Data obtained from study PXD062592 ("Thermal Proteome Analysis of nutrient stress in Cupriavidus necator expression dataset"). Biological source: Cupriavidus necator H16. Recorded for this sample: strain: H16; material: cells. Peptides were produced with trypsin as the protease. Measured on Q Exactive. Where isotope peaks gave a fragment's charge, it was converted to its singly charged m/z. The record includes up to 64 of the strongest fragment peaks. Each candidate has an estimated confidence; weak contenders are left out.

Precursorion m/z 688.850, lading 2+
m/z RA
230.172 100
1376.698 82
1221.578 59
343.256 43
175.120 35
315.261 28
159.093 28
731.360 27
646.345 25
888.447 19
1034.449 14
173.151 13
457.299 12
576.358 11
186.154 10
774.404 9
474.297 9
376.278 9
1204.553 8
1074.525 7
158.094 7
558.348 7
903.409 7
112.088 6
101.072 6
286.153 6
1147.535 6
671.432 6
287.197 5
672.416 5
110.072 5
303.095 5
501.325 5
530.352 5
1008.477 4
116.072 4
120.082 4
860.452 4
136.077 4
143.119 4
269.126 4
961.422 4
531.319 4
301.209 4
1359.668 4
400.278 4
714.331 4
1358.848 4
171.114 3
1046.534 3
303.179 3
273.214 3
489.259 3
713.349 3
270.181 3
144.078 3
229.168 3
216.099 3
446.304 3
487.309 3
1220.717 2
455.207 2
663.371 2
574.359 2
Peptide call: [TMT6plex]-LMGDQNWQR
Conf.: 99%
Calculated monoisotopic mass: 1375.6870 Da
Intensity explained: 66%
Backbone bonds with an ion: 8 of 8
Protein: peptidylprolyl isomerase (H16_A1514, Q0KBH5)
Protein's organism: Cupriavidus necator
Cleavage: one end was not made by the enzyme
Matched peaks:
101.072 → imm(Q)
112.088 → imm(R-NH3)
158.094 → y1-NH3
159.093 → imm(W)
175.120 → y1
230.172 → whole tag
286.153 → y2-NH3
303.179 → y2
315.261 → a1
343.256 → b1
446.304 → a2
474.297 → b2
489.259 → y3
531.319 → b3
646.345 → b4
714.331 → y5-NH3
731.360 → y5
774.404 → b5
860.452 → a6
888.447 → b6
903.409 → y7
1034.449 → y8
1046.534 → a7
1074.525 → b7
1376.698 → prec